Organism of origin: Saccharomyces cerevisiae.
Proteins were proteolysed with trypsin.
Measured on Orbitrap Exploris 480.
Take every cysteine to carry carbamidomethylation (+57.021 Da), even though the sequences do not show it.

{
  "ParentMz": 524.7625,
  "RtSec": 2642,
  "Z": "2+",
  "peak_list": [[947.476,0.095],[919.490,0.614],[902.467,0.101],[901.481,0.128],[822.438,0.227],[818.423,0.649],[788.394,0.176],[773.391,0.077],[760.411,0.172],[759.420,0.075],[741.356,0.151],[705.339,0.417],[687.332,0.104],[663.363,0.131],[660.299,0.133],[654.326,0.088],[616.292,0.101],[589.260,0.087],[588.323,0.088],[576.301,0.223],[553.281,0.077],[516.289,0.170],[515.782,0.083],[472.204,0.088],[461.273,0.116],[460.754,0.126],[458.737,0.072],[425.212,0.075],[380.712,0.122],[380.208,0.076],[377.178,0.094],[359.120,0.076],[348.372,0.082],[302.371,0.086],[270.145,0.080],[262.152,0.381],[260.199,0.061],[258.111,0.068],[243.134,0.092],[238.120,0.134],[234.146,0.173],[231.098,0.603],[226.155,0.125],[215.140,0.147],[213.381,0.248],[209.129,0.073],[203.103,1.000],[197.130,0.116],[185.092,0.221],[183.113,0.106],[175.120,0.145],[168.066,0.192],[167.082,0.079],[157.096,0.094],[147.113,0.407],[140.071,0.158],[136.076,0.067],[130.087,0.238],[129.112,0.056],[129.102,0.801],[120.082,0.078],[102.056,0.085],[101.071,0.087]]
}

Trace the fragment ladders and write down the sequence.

The uncharged mass of the precursor at m/z 524.7625 (2+) is 1047.510 Da.

The y ions, taken from the C-terminus, build up from water plus a proton (19.018):
y1 147.113: +128.095 = K
y2 234.146: +87.033 = S
y4 461.273: +227.127 = tentatively A + R, or L/I + N, or Q + V, order unknown
y5 576.301: +115.028 = D
y6 705.339: +129.038 = E
y7 818.423: +113.084 = L/I
y8 947.476: +129.053 = E
Last y -> MH+ (whole peptide): 101.04 = T

The steps fix TELED<227.127>SK, where a mass stands for residues that they leave open. L = Leu or Ile.

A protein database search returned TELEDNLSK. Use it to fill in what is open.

NL accounts for the 227.127 gap (calc. 227.127).
Total: 1047.508 Da calculated, 1047.510 Da from the precursor.

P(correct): 0.99
Annotated peaks: y1 +K (147.113); y2 +S (234.146); y4 +NL (461.273); y5 +D (576.301); y6 +E (705.339); y7 +L (818.423); y8 +E (947.476); b2 +TE (231.098); y1-H2O (129.102); y1-NH3 (130.087); y6-H2O (687.332); a2 (203.103); internal EDN (359.120); internal LEDN (472.204); imm(E) (102.056)